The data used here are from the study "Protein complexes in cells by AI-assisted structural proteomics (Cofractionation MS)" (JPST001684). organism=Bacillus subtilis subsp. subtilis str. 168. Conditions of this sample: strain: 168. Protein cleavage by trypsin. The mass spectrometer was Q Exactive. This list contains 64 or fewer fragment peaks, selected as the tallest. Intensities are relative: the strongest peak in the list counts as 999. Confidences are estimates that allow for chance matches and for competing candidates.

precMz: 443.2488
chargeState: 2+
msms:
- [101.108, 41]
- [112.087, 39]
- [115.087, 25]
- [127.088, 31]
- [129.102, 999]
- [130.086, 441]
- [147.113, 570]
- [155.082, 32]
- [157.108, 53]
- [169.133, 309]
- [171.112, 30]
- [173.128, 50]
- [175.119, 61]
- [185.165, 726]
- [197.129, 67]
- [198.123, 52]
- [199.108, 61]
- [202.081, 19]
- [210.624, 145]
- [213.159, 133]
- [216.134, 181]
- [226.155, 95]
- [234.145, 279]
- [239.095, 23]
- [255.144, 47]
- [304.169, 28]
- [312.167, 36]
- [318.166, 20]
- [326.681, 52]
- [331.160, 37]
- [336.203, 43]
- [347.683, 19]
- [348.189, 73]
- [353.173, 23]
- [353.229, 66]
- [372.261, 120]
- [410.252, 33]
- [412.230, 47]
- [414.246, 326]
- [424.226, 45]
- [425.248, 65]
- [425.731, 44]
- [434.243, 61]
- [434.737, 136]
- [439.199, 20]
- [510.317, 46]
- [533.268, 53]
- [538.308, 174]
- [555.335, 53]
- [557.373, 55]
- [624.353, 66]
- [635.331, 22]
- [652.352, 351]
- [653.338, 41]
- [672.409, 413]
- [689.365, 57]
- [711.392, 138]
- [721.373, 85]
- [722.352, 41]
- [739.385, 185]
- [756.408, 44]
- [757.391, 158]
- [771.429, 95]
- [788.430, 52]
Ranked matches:
  PVRGQNSK: confident, 99%
Modifications: none; Elemental formula: C36H64N14O12; Theoretical neutral mass: 884.4828 Da; Precursor error: +0.3 ppm; Bond coverage: 7 of 7; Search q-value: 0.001; From protein: Small ribosomal subunit protein uS13 (rpsM, P20282); Position in protein: 96-103; Protein's organism: Bacillus subtilis; Peptide ends: one end was not made by the enzyme; Residues whose order the peaks leave open: none
Annotation: 101.108 is K immonium, 112.087 is R-NH3 immonium, 129.102 is y1-H2O, 130.086 is y1-NH3, 147.113 is y1, 169.133 is a2, 197.129 is b2, 202.081 is int(NS), 216.134 is y2-H2O, 234.145 is y2, 318.166 is b6-NH3^2, 326.681 is b6^2, 331.160 is y3-NH3, 336.203 is b3-NH3, 348.189 is y3, 353.229 is b3, 410.252 is b4, 434.243 is prec-H2O^2, 434.737 is prec-NH3^2, 510.317 is a5, 533.268 is y5, 538.308 is b5, 635.331 is b6-NH3, 652.352 is b6, 689.365 is y6, 711.392 is a7, 721.373 is b7-H2O, 722.352 is b7-NH3, 739.385 is b7, 788.430 is y7